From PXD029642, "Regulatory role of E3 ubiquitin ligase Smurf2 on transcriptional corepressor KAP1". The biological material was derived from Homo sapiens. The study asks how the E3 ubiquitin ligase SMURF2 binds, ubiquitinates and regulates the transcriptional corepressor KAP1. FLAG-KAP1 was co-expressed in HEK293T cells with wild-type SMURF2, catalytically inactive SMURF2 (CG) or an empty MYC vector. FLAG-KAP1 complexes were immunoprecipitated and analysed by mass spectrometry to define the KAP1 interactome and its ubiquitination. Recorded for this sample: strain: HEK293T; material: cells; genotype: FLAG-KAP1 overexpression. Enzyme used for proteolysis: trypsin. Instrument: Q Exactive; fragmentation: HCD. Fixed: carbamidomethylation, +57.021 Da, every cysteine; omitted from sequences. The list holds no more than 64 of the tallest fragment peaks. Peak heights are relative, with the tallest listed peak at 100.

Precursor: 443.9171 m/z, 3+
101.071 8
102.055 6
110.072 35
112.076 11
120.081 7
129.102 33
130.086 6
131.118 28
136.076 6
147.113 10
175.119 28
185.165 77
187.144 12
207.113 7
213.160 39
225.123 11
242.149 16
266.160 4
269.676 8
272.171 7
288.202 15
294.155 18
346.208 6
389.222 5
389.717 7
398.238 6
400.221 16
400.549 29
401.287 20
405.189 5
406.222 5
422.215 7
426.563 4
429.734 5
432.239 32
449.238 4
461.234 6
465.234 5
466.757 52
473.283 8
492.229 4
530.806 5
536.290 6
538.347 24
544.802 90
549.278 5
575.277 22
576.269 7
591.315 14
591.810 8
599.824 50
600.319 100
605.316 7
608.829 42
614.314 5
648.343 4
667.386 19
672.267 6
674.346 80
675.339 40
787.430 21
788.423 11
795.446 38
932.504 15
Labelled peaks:
* 175.119 = y1 +R
* 288.202 = y2 +L
* 401.287 = y3 +I
* 538.347 = y4 +H
* 269.676 = y4^2
* 667.386 = y5 +E
* 795.446 = y6 +Q
* 932.504 = y7 +H
* 466.757 = y7^2
* 544.802 = y8^2 +K[Formyl]
* 608.829 = y9^2 +Q
* 406.222 = y9^3
* 242.149 = b2 +IQ
* 398.238 = b3 +K[Formyl]
* 465.234 = b7^2
* 389.222 = y6-H2O^2
* 389.717 = y6-NH3^2
* 536.290 = y8-NH3^2
* 599.824 = y9-H2O^2
* 600.319 = y9-NH3^2
* 225.123 = b2-NH3
* 266.160 = int(K[Formyl]H-CO)
* 294.155 = int(K[Formyl]H)
* 422.215 = int(QK[Formyl]H)
* 101.071 = immonium Q
* 102.055 = immonium E
* 110.072 = immonium H
Best candidate: IQK[Formyl]HQEHILR - very likely
Modified residues: formylation on K3
Chemical formula: C58H96N20O16
Monoisotopic mass: 1328.7313 Da
Precursor mass error: -1.4 ppm
Share of listed intensity explained: 52%
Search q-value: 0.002
Protein match: Transcription intermediary factor 1-beta (TRIM28, Q13263)
Taxon: Homo sapiens
Order taken from the database: none